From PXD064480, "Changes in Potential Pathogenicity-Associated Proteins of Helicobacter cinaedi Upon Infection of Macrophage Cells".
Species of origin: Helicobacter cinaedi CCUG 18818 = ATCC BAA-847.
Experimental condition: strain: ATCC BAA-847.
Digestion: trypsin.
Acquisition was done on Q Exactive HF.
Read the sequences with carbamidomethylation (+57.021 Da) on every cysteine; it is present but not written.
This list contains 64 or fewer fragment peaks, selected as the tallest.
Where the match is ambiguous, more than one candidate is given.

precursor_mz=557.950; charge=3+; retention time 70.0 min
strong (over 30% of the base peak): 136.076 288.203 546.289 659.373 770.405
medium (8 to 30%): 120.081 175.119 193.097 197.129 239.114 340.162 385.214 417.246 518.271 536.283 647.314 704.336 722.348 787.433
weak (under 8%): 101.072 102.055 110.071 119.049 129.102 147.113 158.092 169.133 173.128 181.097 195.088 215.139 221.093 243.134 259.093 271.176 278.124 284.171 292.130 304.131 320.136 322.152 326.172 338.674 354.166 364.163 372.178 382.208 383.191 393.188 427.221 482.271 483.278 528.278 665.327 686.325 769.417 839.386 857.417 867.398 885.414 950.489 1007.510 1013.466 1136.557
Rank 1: THTPVEGYQLEELR
How sure: 99%
Modifications: none
Share of listed intensity explained: 89%
Protein match: Transcription termination factor Rho (rho, A0AAI8QH47)
Stretches of unproven order: T1-H2, P4-V5
Ions assigned: 101.072 (imm. Q); 102.055 (imm. E); 110.071 (imm. H); 136.076 (imm. Y); 158.092 (y1-17); 169.133 (int. PV-28); 175.119 (y1); 193.097 (int. GY-28); 197.129 (int. PV); 215.139 (int. LE-28); 221.093 (int. GY); 239.114 (b2); 243.134 (int. LE); 259.093 (int. EE); 271.176 (y2-17); 288.203 (y2); 292.130 (int. YQ); 322.152 (b3-18); 326.172 (int. PVE); 340.162 (b3); 354.166 (int. LEE-18); 372.178 (int. LEE); 383.191 (int. PVEG); 385.214 (y6-18^2); 417.246 (y3); 427.221 (int. TPVE); 518.271 (b5-18); 528.278 (y4-18); 536.283 (b5); 546.289 (y4); 647.314 (b6-18); 659.373 (y5); 665.327 (b6); 704.336 (b7-18); 722.348 (b7); 769.417 (y6-18); 770.405 (y6-17); 787.433 (y6); 857.417 (a8); 867.398 (b8-18); 885.414 (b8); 950.489 (y7); 1007.510 (y8); 1013.466 (b9); 1136.557 (y9)